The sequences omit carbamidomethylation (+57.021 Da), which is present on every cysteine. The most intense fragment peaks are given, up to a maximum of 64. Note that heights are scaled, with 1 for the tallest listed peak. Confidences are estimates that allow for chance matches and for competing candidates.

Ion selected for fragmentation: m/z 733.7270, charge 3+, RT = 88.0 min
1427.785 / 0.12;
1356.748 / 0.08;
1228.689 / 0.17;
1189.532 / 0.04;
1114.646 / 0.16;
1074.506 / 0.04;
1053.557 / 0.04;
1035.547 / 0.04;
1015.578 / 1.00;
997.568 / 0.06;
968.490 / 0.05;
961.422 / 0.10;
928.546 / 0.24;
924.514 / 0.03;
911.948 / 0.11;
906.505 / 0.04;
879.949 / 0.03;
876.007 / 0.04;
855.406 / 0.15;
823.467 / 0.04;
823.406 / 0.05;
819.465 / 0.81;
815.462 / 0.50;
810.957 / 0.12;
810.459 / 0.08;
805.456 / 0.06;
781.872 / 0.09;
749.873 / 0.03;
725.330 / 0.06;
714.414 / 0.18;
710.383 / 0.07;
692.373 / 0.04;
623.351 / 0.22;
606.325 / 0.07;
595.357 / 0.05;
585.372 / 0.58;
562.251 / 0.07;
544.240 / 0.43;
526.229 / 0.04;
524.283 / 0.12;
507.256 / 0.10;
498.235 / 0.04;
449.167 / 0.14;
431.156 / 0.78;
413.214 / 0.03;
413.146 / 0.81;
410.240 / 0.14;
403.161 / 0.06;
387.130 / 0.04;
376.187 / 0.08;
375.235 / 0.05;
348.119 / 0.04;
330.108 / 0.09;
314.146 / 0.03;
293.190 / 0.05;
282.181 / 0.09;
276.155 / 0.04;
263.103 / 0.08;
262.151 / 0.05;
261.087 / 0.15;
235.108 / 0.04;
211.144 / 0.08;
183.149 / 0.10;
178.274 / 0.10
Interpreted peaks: 262.151 y2, 375.235 y3, 585.372 y5, 293.190 y5 2+, 714.414 y6, 815.462 y7, 928.546 y8, 1015.578 y9, 1114.646 y10, 1228.689 y11, 1356.748 y12, 1427.785 y13, 819.465 y15 2+, 876.007 y16 2+, 261.087 b2, 348.119 b3, 449.167 b4, 562.251 b5, 997.568 y9-H2O, 810.459 y15-H2O 2+, 810.957 y15-NH3 2+, 330.108 b3-H2O, 431.156 b4-H2O, 544.240 b5-H2O, 183.149 internal-LP-CO, 211.144 internal-LP, 282.181 internal-PLA, 314.146 internal-AQN, 410.240 internal-PLAQ, 413.214 internal-AQNV, 524.283 internal-PLAQN, 623.351 internal-PLAQNV
Assignment: YN(-nh3)STLPLAQNVSLTEPILSR (75%)
Precursor neutral mass: 2198.159 Da

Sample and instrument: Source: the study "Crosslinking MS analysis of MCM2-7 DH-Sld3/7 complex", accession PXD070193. Organism: Saccharomyces cerevisiae. The sample: run type: fraction series; material: purified MCM2-7 double hexamer-Sld3/Sld7 protein complex; treatment: BS3 crosslinking; dose: 5 mM BS3; extract: tryptic peptides, size exclusion enriched crosslinked peptides; fraction: SEC fraction 7. Protease for the digest: trypsin. Analysis was carried out on Orbitrap Fusion Lumos.